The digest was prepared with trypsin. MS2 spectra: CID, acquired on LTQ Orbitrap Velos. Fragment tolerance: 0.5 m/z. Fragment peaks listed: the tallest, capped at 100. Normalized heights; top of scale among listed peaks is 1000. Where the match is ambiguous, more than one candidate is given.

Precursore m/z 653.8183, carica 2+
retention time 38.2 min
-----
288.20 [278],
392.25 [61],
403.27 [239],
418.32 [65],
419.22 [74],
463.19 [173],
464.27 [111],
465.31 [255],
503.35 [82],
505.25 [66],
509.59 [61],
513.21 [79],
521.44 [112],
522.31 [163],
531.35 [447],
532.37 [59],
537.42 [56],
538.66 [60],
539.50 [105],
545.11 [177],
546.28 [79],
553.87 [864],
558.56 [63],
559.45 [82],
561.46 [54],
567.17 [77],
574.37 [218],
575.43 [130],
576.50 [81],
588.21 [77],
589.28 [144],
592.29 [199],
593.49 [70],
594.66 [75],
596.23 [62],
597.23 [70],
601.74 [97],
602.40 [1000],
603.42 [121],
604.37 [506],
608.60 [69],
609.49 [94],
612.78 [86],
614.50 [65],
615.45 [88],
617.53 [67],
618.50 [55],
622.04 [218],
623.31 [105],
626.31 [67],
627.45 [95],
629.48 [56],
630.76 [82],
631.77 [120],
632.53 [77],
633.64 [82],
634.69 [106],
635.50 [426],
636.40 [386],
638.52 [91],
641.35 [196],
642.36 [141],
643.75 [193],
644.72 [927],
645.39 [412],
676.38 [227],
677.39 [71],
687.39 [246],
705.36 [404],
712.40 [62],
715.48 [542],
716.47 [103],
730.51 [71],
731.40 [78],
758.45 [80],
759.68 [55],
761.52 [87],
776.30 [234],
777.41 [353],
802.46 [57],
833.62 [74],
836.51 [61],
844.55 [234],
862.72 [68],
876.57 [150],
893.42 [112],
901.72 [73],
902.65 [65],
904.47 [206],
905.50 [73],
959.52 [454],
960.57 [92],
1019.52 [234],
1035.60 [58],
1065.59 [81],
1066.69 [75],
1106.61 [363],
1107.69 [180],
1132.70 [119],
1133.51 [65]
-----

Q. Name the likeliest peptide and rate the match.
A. VTM(+15.99)DEIAQDLR, probability 0.99

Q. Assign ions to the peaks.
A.
y2	288.20
y3	403.27
b4	463.19
y4	531.35
y4 13C	532.37
y9^2	553.87
b5-18	574.37
b5	592.29
b5 13C	593.49
y5	602.40
y5 13C	603.42
y10^2	604.37
prec-18^2	644.72
b6-18	687.39
b6	705.36
y6	715.48
y6 13C	716.47
b7-18	758.45
b7	776.30
y7	844.55
b8	904.47
b8 13C	905.50
y8	959.52
y8 13C	960.57
b9	1019.52
y9	1106.61
y9 13C	1107.69
b10	1132.70
b10 13C	1133.51

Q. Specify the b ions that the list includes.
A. b4, b5, b6, b7, b8, b9 and b10.

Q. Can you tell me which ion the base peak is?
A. Identity of m/z 602.40: y5 - the last 5 residues (AQDLR), charge 1+.

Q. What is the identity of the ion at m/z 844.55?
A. The peak at m/z 844.55 comes from y7, that is, the last 7 residues (EIAQDLR), charge 1+.